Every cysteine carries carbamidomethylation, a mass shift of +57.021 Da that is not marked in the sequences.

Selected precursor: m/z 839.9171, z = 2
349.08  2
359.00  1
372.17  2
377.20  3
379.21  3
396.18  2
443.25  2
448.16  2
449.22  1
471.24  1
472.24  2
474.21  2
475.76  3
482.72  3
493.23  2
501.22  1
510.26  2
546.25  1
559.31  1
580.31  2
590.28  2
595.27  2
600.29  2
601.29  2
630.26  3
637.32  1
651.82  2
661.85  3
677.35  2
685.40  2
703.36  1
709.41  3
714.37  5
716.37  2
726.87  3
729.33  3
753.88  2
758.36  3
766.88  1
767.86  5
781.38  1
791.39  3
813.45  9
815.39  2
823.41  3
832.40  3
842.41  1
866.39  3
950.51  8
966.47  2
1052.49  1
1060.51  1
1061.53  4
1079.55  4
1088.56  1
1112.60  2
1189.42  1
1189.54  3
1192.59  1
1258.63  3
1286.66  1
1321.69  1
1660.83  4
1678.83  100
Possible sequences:
  VEELEEHVSHLTEK, 0.99
Molecular formula: C72H115N19O27 | Theoretical neutral mass: 1677.8210 Da | Intensity explained: 64% | Cleavages seen: 10 of 13 | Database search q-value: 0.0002 | Organism: Homo sapiens | Observed mass: 1677.820 Da
Matched peaks:
1678.83  precursor+
813.45  y(7)+
950.51  y(8)+
714.37  y(6)+
1061.53  y(9)-H2O+
1079.55  y(9)+
377.20  y(3)+
1189.54  b(10)+
866.39  b(7)+
475.76  y(8)++
729.33  b(6)+
595.27  b(10)++
372.17  int EEL
651.82  b(11)++
443.25  a(4)+
600.29  b(5)+
766.88  b(13)++
471.24  b(4)+
501.22  int EELE
1321.69  y(11)+
1052.49  b(9)+
781.38  y(13)-H2O++

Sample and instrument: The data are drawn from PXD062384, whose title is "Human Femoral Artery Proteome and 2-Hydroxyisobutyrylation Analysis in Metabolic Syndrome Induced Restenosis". The specimen is from Homo sapiens. The proteins had been digested by trypsin. Measured on timsTOF Pro. The software merged each recognised isotope cluster into one peak at charge 1.